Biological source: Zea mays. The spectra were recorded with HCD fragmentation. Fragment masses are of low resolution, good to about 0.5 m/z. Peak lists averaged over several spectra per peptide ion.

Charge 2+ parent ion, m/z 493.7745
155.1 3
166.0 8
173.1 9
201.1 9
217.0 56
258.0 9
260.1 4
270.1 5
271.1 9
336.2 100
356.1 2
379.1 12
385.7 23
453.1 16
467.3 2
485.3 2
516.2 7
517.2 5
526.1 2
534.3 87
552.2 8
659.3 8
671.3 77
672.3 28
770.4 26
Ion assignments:
m/z 217.0: b2
m/z 270.1: y2-H2O
m/z 271.1: y2-NH3
m/z 336.2: y5++
m/z 385.7: y6++
m/z 453.1: b4
m/z 534.3: y4
m/z 552.2: b5
m/z 671.3: y5
m/z 672.3: y5 iso1
m/z 770.4: y6
Rank 1: SEVHVFIR
Assignment confidence: firm, 99%
Modifications: none | Explained intensity: 84% | Bonds covered: 4 of 7 | Order not fixed by the main ion series: S1-E2, F6-R8